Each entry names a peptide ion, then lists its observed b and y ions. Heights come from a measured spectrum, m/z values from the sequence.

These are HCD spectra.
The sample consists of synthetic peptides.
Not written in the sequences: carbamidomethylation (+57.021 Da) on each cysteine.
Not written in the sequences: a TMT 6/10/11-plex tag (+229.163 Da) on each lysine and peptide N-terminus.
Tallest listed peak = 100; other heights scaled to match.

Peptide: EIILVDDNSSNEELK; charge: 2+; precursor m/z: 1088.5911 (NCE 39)
359.213 100.0 <b1>
376.276 59.0 <y1>
472.297 100.0 <b2>
489.360 27.0 <y2>
585.381 88.0 <b3>
618.402 22.0 <y3>
698.465 62.0 <b4>
747.445 10.0 <y4>
797.533 26.0 <b5>
861.488 12.0 <y5>
912.560 17.0 <b6>
948.520 9.0 <y6>
1027.587 12.0 <b7>
1149.595 19.0 <y8>
1264.622 13.0 <y9>
1379.649 15.0 <y10>
1478.717 9.0 <y11>
1591.801 9.0 <y12>

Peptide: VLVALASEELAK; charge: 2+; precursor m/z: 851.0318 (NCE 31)
329.239 97.0 <b1>
376.276 73.0 <y1>
442.323 90.0 <b2>
447.313 40.0 <y2>
541.391 100.0 <b3>
560.397 28.0 <y3>
612.428 89.0 <b4>
689.440 29.0 <y4>
725.512 80.0 <b5>
796.549 63.0 <b6>
818.482 27.0 <y5>
883.581 20.0 <b7>
905.514 81.0 <y6>
976.551 97.0 <y7>
1012.624 19.0 <b8>
1089.635 58.0 <y8>
1141.667 30.0 <b9>
1160.672 96.0 <y9>
1254.751 27.0 <b10>
1259.741 50.0 <y10>
1325.788 28.0 <b11>
1372.825 68.0 <y11>

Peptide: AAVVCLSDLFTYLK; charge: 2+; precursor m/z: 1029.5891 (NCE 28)
301.207 37.0 <b1>
372.244 52.0 <b2>
376.276 100.0 <y1>
471.313 98.0 <b3>
489.360 48.0 <y2>
570.381 75.0 <b4>
652.423 31.0 <y3>
730.412 43.0 <b5>
753.471 38.0 <y4>
843.496 36.0 <b6>
900.539 37.0 <y5>
930.528 21.0 <b7>
1013.623 48.0 <y6>
1045.555 55.0 <b8>
1128.650 17.0 <y7>
1158.639 32.0 <b9>
1215.682 39.0 <y8>
1305.707 27.0 <b10>
1328.766 22.0 <y9>
1406.755 15.0 <b11>
1488.797 48.0 <y10>
1569.818 9.0 <b12>
1587.865 35.0 <y11>
1682.902 12.0 <b13>
1757.971 9.0 <y13>

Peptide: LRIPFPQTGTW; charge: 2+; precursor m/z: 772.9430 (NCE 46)
205.097 70.5 <y1>
306.145 29.5 <y2>
343.254 50.0 <b1>
428.784 36.4 <b5^2>
477.310 50.0 <b6^2>
499.355 100.0 <b2>
541.340 34.1 <b7^2>
591.863 4.5 <b8^2>
612.439 13.6 <b3>
620.374 2.3 <b9^2>
689.325 6.8 <y6>
709.492 9.1 <b4>
856.561 31.8 <b5>
953.613 4.5 <b6>
1081.672 4.5 <b7>

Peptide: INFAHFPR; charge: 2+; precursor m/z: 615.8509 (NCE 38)
175.119 74.1 <y1>
272.172 33.3 <y2>
343.254 29.6 <b1>
406.734 44.4 <b5^2>
419.240 14.8 <y3>
457.297 22.2 <b2>
480.269 11.1 <b6^2>
556.299 7.4 <y4>
604.366 33.3 <b3>
627.336 14.8 <y5>
675.403 100.0 <b4>
774.405 14.8 <y6>
812.462 40.7 <b5>
888.448 29.6 <y7>
959.530 11.1 <b6>
1056.583 7.4 <b7>

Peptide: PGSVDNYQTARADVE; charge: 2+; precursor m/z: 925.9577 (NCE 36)
148.060 4.7 <y1>
247.129 7.0 <y2>
327.223 2.3 <b1>
384.244 9.3 <b2>
471.276 34.9 <b3>
570.345 11.6 <b4>
589.294 7.0 <y5>
660.331 4.7 <y6>
685.372 55.8 <b5>
709.865 20.9 <b11^2>
745.383 4.7 <b12^2>
761.379 7.0 <y7>
799.415 23.3 <b6>
802.897 100.0 <b13^2>
852.431 20.9 <b14^2>
962.478 14.0 <b7>
1052.501 7.0 <y9>
1090.537 14.0 <b8>
1166.544 34.9 <y10>
1262.621 4.7 <b10>
1281.571 4.7 <y11>
1524.693 4.7 <y14>

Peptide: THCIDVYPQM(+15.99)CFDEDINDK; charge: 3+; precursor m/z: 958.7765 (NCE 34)
371.199 9.0 <b4^2>
376.276 100.0 <y1>
428.713 89.0 <b5^2>
468.277 12.0 <b2>
478.247 38.0 <b6^2>
491.303 16.0 <y2>
559.779 14.0 <b7^2>
605.346 55.0 <y3>
628.307 12.0 <b3>
718.430 19.0 <y4>
741.392 10.0 <b4>
833.457 28.0 <y5>
856.418 69.0 <b5>
878.890 28.0 <y12^2>
955.487 68.0 <b6>
962.499 20.0 <y6>
1077.526 21.0 <y7>
1118.550 67.0 <b7>
1224.595 10.0 <y8>
1343.661 9.0 <b9>
1384.625 18.0 <y9>

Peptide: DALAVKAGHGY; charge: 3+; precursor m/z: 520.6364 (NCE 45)
182.081 29.0 <y1>
239.103 12.0 <y2>
345.197 51.0 <b1>
376.162 17.0 <y3>
416.234 69.0 <b2>
433.183 3.0 <y4>
504.220 2.0 <y5>
528.845 100.0 <b6^2>
529.318 81.0 <b3>
564.363 49.0 <b7^2>
592.874 63.0 <b8^2>
600.355 67.0 <b4>
699.424 18.0 <b5>
861.478 2.0 <y6>
1031.583 2.0 <y8>

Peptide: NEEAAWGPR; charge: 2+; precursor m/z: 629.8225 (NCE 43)
175.119 44.0 <y1>
272.172 22.0 <y2>
329.193 15.0 <y3>
344.213 29.0 <b1>
473.256 31.0 <b2>
515.273 17.0 <y4>
602.298 54.0 <b3>
657.347 34.0 <y6>
673.335 82.0 <b4>
744.373 100.0 <b5>
786.389 26.0 <y7>
915.432 19.0 <y8>
930.452 12.0 <b6>
1084.526 10.0 <b8>

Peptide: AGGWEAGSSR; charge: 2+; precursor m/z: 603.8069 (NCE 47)
175.119 100.0 <y1>
262.151 19.0 <y2>
301.207 33.0 <b1>
349.183 8.0 <y3>
358.229 27.0 <b2>
406.204 15.0 <y4>
415.250 59.0 <b3>
477.242 63.0 <y5>
601.330 63.0 <b4>
606.284 9.0 <y6>
730.372 65.0 <b5>
792.363 4.0 <y7>
801.409 15.0 <b6>
849.385 6.0 <y8>
858.431 7.0 <b7>
906.406 13.0 <y9>